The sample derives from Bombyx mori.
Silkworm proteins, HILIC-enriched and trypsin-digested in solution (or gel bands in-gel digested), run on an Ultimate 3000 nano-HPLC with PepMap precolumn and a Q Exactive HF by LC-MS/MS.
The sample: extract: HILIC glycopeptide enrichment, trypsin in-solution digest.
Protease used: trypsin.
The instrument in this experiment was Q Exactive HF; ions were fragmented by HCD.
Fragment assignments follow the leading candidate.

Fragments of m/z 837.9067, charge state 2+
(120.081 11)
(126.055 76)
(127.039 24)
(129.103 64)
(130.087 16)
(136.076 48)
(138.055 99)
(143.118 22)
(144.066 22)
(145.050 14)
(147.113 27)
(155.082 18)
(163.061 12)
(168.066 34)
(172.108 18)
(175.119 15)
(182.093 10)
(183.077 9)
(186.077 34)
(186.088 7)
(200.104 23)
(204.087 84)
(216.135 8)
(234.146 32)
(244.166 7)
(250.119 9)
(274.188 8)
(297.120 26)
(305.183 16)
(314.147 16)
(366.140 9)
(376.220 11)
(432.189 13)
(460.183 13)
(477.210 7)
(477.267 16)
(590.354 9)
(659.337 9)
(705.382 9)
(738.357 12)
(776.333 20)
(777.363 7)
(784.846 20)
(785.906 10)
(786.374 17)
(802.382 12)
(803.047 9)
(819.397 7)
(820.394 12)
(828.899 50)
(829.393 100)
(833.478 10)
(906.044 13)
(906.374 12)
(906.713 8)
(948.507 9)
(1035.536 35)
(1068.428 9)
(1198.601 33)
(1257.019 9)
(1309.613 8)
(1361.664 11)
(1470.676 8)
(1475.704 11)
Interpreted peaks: 147.113 (y1 +K) | 234.146 (y2 +S) | 305.183 (y3 +A) | 376.220 (y4 +A) | 477.267 (y5 +T) | 590.354 (y6 +I) | 705.382 (y7 +D) | 833.478 (y8 +K) | 948.507 (y9 +D) | 1035.536 (y10 +S) | 1198.601 (y11 +Y) | 1361.664 (y12 +Y) | 1475.704 (y13 +N) | 738.357 (y13 2+) | 200.104 (b2 +QA) | 314.147 (b3 +N) | 477.210 (b4 +Y) | 129.103 (y1-H2O) | 130.087 (y1-NH3) | 216.135 (y2-H2O) | 182.093 (b2-H2O) | 183.077 (b2-NH3) | 297.120 (b3-NH3) | 460.183 (b4-NH3) | 1068.428 (b9-NH3) | 172.108 (a2) | 828.899 (precursor-H2O 2+) | 829.393 (precursor-NH3 2+) | 186.088 (internal-AN) | 136.076 (imm(Y))
Sequences that fit:
1. QANYYSDKDITAASK | high, 99%
Formula: C72H111N19O27; Theoretical neutral mass: 1673.7897 Da; Precursor error: +5.5 ppm; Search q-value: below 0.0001; Precursor neutral mass: 1673.799 Da